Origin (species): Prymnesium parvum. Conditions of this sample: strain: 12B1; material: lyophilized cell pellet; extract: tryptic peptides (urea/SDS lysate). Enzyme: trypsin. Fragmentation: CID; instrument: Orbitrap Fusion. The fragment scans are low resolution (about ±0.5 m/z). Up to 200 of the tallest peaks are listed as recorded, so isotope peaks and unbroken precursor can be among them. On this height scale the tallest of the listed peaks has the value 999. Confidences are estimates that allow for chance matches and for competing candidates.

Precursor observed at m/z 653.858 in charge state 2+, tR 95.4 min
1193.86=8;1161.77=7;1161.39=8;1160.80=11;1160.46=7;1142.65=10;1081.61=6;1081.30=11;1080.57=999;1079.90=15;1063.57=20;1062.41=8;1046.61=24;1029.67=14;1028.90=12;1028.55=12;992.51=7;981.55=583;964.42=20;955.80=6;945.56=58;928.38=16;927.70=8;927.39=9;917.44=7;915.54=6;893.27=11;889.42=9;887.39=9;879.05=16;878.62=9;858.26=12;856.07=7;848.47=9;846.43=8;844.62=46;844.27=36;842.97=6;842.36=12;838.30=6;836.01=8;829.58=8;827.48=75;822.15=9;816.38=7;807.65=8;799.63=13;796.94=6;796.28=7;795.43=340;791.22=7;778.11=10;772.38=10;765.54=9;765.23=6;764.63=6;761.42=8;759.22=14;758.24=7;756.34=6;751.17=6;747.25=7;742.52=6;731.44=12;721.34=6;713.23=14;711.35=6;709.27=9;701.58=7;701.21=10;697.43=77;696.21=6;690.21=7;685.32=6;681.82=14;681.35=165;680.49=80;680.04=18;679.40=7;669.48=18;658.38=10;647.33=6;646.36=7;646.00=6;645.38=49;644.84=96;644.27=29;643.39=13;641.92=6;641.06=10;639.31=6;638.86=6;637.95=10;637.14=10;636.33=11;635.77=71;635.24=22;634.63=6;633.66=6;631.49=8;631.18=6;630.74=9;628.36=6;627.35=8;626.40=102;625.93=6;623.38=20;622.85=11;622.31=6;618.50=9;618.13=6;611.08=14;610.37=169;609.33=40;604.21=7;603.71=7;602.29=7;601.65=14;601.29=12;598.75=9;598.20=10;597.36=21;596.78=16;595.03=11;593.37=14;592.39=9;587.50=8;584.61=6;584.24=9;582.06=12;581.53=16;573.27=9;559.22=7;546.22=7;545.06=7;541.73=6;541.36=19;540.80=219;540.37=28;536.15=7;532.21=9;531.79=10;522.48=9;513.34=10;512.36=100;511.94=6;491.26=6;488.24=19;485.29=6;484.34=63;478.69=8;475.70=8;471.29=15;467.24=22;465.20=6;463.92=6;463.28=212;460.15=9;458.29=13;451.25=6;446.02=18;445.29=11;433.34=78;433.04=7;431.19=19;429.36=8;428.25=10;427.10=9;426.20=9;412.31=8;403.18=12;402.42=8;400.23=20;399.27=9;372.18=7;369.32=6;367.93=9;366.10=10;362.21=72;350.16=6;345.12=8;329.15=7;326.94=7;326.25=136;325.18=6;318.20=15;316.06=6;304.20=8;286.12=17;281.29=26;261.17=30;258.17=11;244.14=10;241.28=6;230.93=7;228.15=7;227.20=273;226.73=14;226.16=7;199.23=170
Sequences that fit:
1. LIVWNAFTTNK, probability 99%
Chemical formula: C62H95N15O16 | Share of listed intensity explained: 69% | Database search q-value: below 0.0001 | Precursor neutral mass: 1305.701 Da | Order not shown by the fragments: N10-K11
Assignments: 261.17 y2, 362.21 y3, 463.28 y4, 610.37 y5, 681.35 y6, 795.43 y7, 981.55 y8, 1080.57 y9, 540.80 y9++, 597.36 y10++, 227.20 b2, 326.25 b3, 512.36 b4, 626.40 b5, 697.43 b6, 844.62 b7, 945.56 b8, 1046.61 b9, 964.42 y8-NH3, 609.33 b5-NH3, 680.49 b6-NH3, 827.48 b7-NH3, 199.23 a2, 484.34 a4, 644.84 p-H2O++, 513.34 b4 iso1, 627.35 b5 iso1, 796.28 y7 iso1